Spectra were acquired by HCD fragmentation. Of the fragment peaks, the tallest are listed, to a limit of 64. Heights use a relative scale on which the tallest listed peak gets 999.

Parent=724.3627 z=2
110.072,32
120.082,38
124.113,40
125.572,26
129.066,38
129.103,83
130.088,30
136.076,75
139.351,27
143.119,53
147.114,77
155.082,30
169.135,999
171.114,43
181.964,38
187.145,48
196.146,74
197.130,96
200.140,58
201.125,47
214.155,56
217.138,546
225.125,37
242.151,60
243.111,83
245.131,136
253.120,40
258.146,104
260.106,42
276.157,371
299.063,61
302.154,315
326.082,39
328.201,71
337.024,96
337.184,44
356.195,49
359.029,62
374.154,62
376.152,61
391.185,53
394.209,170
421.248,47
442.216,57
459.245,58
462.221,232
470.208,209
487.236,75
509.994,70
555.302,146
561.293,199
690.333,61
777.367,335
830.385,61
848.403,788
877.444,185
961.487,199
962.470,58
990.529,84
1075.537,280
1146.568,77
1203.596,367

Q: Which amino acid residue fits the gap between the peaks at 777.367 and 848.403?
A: Observed 71.036, residue mass 71.037, matched to alanine (A).

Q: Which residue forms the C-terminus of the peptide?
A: That is lysine (K).

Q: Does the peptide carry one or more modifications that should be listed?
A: No modification to report.

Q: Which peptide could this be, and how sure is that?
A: LMGANIASEVADEK
Posterior probability: 0.99

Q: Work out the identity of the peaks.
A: [(129.066, "internal-GA"), (129.103, "y_1-H2O+"), (130.088, "y_1-NH3+"), (143.119, "internal-VA-CO"), (147.114, "y_1+"), (171.114, "internal-VA"), (217.138, "a_2+"), (243.111, "internal-GAN"), (245.131, "b_2+"), (258.146, "y_2-H2O+"), (260.106, "internal-MGA"), (276.157, "y_2+"), (302.154, "b_3+"), (356.195, "internal-GANI"), (374.154, "y_3-NH3+"), (391.185, "y_3+"), (462.221, "y_4+"), (470.208, "b_5-NH3+"), (487.236, "b_5+"), (561.293, "y_5+"), (690.333, "y_6+"), (777.367, "y_7+"), (830.385, "y_8-H2O+"), (848.403, "y_8+"), (961.487, "y_9+"), (1075.537, "y_10+"), (1146.568, "y_11+"), (1203.596, "y_12+")]

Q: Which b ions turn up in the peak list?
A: b2, b3 and b5.

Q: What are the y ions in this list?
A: y1, y2, y3, y4, y5, y6, y7, y8, y9, y10, y11 and y12.